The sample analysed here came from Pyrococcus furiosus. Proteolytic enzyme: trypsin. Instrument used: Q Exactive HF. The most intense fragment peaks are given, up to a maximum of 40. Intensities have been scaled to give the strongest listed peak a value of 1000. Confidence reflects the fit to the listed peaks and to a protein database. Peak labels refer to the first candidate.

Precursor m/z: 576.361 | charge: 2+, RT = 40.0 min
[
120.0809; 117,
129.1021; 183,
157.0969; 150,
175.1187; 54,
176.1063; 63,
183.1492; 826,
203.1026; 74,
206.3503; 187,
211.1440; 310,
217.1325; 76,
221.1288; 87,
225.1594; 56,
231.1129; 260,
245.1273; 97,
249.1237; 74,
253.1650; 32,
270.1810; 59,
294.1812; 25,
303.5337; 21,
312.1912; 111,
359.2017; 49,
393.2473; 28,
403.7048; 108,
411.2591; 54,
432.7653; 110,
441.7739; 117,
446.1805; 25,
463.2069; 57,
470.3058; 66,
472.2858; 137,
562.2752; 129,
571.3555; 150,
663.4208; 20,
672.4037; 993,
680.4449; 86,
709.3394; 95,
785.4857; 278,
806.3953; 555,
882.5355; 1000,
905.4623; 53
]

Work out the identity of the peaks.
203.1026 (y2 +PS), 359.2017 (y3 +R), 472.2858 (y4 +I), 571.3555 (y5 +V), 672.4037 (y6 +T), 785.4857 (y7 +I), 393.2473 (y7 2+), 882.5355 (y8 +P), 441.7739 (y8 2+), 157.0969 (b2 +GV), 270.1810 (b3 +I), 432.7653 (y8-H2O 2+), 129.1021 (a2), 183.1492 (int(IP-CO)), 211.1440 (int(IP)), 294.1812 (int(PIT-H2O)), 312.1912 (int(PIT)), 411.2591 (int(PITV)), 470.3058 (int(TVIR)), 680.4449 (int(PITVIR))

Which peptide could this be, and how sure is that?
GVIPITVIRPS (confidence 0.99)

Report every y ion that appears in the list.
y2, y3, y4, y5, y6, y7 and y8.

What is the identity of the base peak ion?
m/z 882.5355 represents y8, namely the last 8 residues (PITVIRPS), charge 1+.

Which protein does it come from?
DNA-directed RNA polymerase subunit Rpo6 (rpo6, Q8U0E8), residues 47 to 57.